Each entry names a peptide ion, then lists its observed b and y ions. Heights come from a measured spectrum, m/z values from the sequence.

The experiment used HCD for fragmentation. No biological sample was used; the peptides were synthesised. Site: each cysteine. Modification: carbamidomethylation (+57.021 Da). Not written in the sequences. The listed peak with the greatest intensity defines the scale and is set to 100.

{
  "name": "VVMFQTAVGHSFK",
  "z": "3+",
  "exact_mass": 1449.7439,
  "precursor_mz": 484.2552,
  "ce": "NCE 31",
  "mz": [147.11, 199.14, 294.18, 373.20, 381.21, 487.76, 518.27, 561.29, 575.29, 626.81, 674.36, 676.34, 745.40, 846.45, 974.51, 1121.57],
  "intensity": [100, 72, 20, 13, 21, 15, 17, 33, 61, 36, 58, 26, 46, 94, 36, 13],
  "label": ["y1", "b2", "y2", "y7^2", "y3", "y9^2", "y4", "y10^2", "y5", "y11^2", "y6", "y12^2", "y7", "y8", "y9", "y10"]
}

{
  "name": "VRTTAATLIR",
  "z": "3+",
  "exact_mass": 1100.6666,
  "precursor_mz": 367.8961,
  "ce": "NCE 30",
  "mz": [175.12, 201.15, 251.67, 256.18, 288.20, 357.22, 401.29, 458.27, 502.33, 529.31, 573.37, 600.35, 644.41, 701.39],
  "intensity": [62, 4, 7, 9, 94, 8, 83, 31, 100, 66, 38, 31, 4, 11],
  "label": ["y1", "y3^2", "y4^2", "b2", "y2", "b3", "y3", "b4", "y4", "b5", "y5", "b6", "y6", "b7"]
}

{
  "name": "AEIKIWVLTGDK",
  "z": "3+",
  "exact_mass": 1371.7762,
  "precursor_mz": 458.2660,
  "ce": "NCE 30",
  "mz": [147.11, 201.09, 210.61, 262.14, 267.15, 314.17, 319.16, 371.22, 420.21, 442.27, 530.31, 533.29, 555.35, 586.86, 632.36, 651.38, 741.43, 818.44, 840.50, 931.52, 1059.62],
  "intensity": [22, 33, 2, 14, 7, 5, 39, 5, 100, 8, 17, 89, 19, 9, 28, 2, 36, 45, 22, 42, 5],
  "label": ["y1", "b2", "y4^2", "y2", "y5^2", "b3", "y3", "b6^2", "y4", "b4", "y9^2", "y5", "b5", "y10^2", "y6", "y11^2", "b6", "y7", "b7", "y8", "y9"]
}

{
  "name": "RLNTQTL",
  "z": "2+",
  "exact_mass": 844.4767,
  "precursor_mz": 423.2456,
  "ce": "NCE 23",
  "mz": [132.10, 233.15, 243.15, 270.19, 307.17, 357.70, 361.21, 384.24, 462.26, 485.28, 613.34, 714.39],
  "intensity": [41, 56, 2, 7, 5, 23, 2, 15, 1, 25, 100, 56],
  "label": ["y1", "y2", "b4^2", "b2", "b5^2", "b6^2", "y3", "b3", "y4", "b4", "b5", "b6"]
}

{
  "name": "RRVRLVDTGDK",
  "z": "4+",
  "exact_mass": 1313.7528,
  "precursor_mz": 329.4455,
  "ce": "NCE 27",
  "mz": [147.11, 299.19, 319.16, 332.87, 351.88, 390.22, 390.77, 420.21, 448.28, 527.32],
  "intensity": [26, 100, 11, 14, 29, 95, 7, 13, 17, 13],
  "label": ["y1", "b7^3", "y3", "b8^3", "b9^3", "b10^3", "b6^2", "y4", "b7^2", "b9^2"]
}

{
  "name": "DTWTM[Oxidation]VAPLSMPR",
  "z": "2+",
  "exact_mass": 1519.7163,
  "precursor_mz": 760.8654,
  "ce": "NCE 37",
  "mz": [175.12, 217.08, 272.17, 403.16, 490.24, 504.21, 700.38, 771.42, 870.49, 1017.52, 1118.57],
  "intensity": [100, 36, 37, 10, 12, 25, 56, 38, 28, 24, 11],
  "label": ["y1", "b2", "y2", "b3", "y4", "b4", "y6", "y7", "y8", "y9", "y10"]
}

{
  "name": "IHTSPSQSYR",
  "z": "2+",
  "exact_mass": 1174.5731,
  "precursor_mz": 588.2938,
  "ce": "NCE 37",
  "mz": [175.12, 251.15, 352.20, 531.75, 737.36, 824.39, 925.44, 1062.50],
  "intensity": [9, 83, 5, 10, 35, 41, 100, 4],
  "label": ["y1", "b2", "b3", "y9^2", "y6", "y7", "y8", "y9"]
}

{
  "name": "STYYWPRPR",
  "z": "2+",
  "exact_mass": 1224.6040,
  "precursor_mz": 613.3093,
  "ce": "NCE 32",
  "mz": [175.12, 189.09, 263.17, 272.17, 352.15, 356.21, 428.27, 437.74, 515.21, 519.27, 525.33, 569.79, 701.29, 711.40, 874.47, 954.45, 1037.53, 1051.50],
  "intensity": [25, 28, 25, 41, 53, 26, 3, 25, 22, 58, 100, 26, 10, 49, 38, 15, 15, 10],
  "label": ["y1", "b2", "y4^2", "y2", "b3", "y5^2", "y3", "y6^2", "b4", "y7^2", "y4", "y8^2", "b5", "y5", "y6", "b7", "y7", "b8"]
}

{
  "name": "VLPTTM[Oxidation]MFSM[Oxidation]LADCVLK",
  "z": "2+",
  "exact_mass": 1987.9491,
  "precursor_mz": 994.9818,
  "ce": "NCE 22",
  "mz": [147.11, 213.16, 260.20, 359.27, 411.26, 519.30, 634.32, 659.34, 705.36, 789.86, 790.38, 818.44, 888.91, 937.45, 945.45, 965.48, 1052.51, 1199.58, 1284.60, 1330.62, 1355.64, 1477.66, 1578.70, 1630.70, 1776.80, 1842.85],
  "intensity": [1, 1, 1, 1, 1, 1, 2, 1, 1, 1, 2, 1, 100, 1, 4, 1, 3, 2, 1, 3, 1, 2, 1, 1, 1, 1],
  "label": ["y1", "b2", "y2", "y3", "b4", "y4", "y5", "b6", "y6", "y13^2", "b7", "y7", "y15^2", "b8", "y16^2", "y8", "y9", "y10", "b11", "y11", "b12", "y12", "y13", "b14", "y15", "b16"]
}